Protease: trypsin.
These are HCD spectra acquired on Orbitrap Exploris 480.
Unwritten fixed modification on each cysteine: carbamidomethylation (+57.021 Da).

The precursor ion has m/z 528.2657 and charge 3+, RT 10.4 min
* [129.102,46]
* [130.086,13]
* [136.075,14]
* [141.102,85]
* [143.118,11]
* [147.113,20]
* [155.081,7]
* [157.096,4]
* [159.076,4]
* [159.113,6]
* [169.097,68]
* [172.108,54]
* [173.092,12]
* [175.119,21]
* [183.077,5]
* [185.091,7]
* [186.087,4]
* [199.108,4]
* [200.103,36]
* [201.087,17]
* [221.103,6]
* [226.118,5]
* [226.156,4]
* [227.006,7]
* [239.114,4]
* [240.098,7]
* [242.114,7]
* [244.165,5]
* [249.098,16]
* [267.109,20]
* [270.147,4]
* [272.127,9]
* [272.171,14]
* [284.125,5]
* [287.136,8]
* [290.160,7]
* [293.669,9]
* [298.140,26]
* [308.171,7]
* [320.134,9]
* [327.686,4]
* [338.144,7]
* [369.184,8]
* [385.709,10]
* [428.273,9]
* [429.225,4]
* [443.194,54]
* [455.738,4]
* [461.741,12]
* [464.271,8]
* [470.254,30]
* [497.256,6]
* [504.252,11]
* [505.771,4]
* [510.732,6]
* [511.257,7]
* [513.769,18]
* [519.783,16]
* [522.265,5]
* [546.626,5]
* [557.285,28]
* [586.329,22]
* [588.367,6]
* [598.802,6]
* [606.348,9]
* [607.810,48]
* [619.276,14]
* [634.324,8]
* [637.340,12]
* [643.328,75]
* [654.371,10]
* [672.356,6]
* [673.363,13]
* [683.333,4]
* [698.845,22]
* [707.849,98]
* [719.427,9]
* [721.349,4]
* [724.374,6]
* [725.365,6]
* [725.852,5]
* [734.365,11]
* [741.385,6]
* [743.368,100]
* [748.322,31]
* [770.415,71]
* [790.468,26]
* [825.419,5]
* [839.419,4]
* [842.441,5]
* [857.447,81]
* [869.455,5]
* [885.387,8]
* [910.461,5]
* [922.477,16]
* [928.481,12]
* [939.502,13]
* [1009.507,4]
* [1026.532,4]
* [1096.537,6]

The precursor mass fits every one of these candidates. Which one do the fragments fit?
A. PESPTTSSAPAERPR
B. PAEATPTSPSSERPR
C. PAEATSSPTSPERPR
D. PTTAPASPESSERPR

Result: C, PAEATSSPTSPERPR. Count of matched b and y ions: 4 for A, 11 for B, 17 for C and 5 for D.

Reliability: 0.99
Fragment assignments:
y(14)(2+)	743.37
y(13)(2+)	707.85
a(2)	141.10
y(12)(2+)	643.33
b(2)	169.10
y(11)(2+)	607.81
y(8)(2+)	470.25
y(10)(2+)	557.29
b(3)	298.14
y(13)-H2O(2+)	698.85
y(1)	175.12
y(9)(2+)	513.77
internal-AE	201.09
y(8)-NH3	922.48
y(2)	272.17
y(8)	939.50
internal-AT	173.09
y(5)-NH3	637.34
y(8)-NH3(2+)	461.74
y(14)-H2O(2+)	734.37
y(5)	654.37
y(3)	428.27
y(12)-H2O(2+)	634.32
internal-SP	185.09
internal-AT-H2O	155.08
y(6)-NH3	724.37
y(10)-NH3	1096.54
y(11)-H2O(2+)	598.80
y(7)-NH3	825.42
internal-AE-H2O	183.08
prec-H2O(3+)	522.27
y(7)	842.44
internal-PT	199.11
y(9)-NH3	1009.51
a(3)	270.15
internal-SP-CO	157.10
y(5)(2+)	327.69
y(9)	1026.53